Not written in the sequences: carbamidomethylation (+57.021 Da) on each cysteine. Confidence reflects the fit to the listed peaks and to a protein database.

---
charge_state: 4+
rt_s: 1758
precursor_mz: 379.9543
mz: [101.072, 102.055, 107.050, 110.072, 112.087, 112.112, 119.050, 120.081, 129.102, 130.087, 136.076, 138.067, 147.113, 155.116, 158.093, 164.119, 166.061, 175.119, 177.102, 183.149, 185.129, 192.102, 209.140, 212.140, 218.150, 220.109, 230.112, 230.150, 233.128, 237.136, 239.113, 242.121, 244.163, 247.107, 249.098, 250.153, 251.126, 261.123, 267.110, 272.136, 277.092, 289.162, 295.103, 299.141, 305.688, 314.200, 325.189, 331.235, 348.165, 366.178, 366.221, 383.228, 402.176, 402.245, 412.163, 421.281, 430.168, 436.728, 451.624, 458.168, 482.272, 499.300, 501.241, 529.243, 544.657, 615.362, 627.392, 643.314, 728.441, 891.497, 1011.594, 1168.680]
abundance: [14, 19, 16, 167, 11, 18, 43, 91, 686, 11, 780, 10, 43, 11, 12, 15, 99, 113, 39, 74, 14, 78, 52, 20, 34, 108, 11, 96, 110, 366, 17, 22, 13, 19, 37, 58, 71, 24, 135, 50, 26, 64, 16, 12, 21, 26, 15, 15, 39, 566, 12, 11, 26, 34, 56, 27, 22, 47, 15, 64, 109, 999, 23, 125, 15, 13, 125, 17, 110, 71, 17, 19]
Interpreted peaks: imm(E) = 102.055, imm(H) = 110.072, imm(R-NH3) = 112.087, imm(Y) = 136.076, y1-NH3 = 158.093, y1 = 175.119, a2 = 209.140, internal-TK-H2O = 212.140, internal-TK = 230.150, internal-YP-CO = 233.128, b2 = 237.136, internal-HE-CO = 239.113, internal-HE-H2O = 249.098, y4(2+) = 250.153, internal-YP = 261.123, internal-HE = 267.110, y2-NH3 = 272.136, y2 = 289.162, y5-NH3(2+) = 305.688, y5(2+) = 314.200, internal-PIN = 325.189, b3-H2O = 348.165, b3 = 366.178, y3 = 402.245, y4-NH3 = 482.272, y4 = 499.300, b8-NH3(2+) = 501.241, b4 = 529.243, y5 = 627.392, y6 = 728.441, y7 = 891.497
Candidate sequences:
1. VHEYPYTKPINR (99%)
Mods: none
Theoretical neutral mass: 1515.7834 Da
Matched intensity: 69%
Bonds covered: 10 of 11
Protein: Probable glycine dehydrogenase (decarboxylating) subunit 2 (gcvP2, S6A4C1)
Location: 451-462
Stretches of unproven order: V1-H2

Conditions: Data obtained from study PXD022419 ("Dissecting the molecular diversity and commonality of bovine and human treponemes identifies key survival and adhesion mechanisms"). Sample conditions: organism: Treponema pedis; material: cell pellet. The proteins underwent trypsin digestion. Analysis was carried out on Q Exactive.